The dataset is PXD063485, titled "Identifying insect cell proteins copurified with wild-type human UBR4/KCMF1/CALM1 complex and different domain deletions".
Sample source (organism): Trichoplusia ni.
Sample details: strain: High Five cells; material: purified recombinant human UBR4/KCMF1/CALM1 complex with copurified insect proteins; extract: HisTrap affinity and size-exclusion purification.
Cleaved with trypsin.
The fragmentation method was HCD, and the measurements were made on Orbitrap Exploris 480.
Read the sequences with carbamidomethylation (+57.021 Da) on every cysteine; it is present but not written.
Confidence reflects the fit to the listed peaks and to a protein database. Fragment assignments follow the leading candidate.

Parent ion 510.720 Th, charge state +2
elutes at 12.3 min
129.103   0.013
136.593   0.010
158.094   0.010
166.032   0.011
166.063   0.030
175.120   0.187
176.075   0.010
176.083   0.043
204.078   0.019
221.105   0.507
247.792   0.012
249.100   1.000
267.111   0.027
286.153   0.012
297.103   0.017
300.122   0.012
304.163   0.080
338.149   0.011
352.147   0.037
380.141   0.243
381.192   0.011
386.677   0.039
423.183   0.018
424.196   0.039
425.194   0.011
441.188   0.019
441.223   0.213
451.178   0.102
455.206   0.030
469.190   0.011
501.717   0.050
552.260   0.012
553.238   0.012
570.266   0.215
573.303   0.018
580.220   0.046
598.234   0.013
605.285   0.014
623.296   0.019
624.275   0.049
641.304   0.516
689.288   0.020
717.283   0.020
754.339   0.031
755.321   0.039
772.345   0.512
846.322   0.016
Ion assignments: [(158.094, "y_1-NH3"), (175.120, "y_1"), (221.105, "a_2"), (249.100, "b_2"), (267.111, "internal-EH"), (286.153, "y_2-H2O"), (304.163, "y_2"), (338.149, "internal-AEH"), (352.147, "a_3"), (380.141, "b_3"), (386.677, "y_6++"), (423.183, "a_4"), (424.196, "y_3-NH3"), (441.223, "y_3"), (451.178, "b_4"), (455.206, "y_7++"), (469.190, "internal-HMAE"), (501.717, "p-H2O++"), (552.260, "y_4-H2O"), (553.238, "y_4-NH3"), (570.266, "y_4"), (580.220, "b_5"), (623.296, "y_5-H2O"), (624.275, "y_5-NH3"), (641.304, "y_5"), (689.288, "a_6"), (717.283, "b_6"), (754.339, "y_6-H2O"), (755.321, "y_6-NH3"), (772.345, "y_6"), (846.322, "b_7")]
ID: [-17.0265]-QHMAEHER - 0.99
Chemical formula: C41H61N15O14S | Backbone bonds with an ion: 7 of 7 | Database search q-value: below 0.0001 | From protein: Venom dipeptidyl peptidase 4 (LOC113501552, A0A7E5WD01) | Stretches of unproven order: none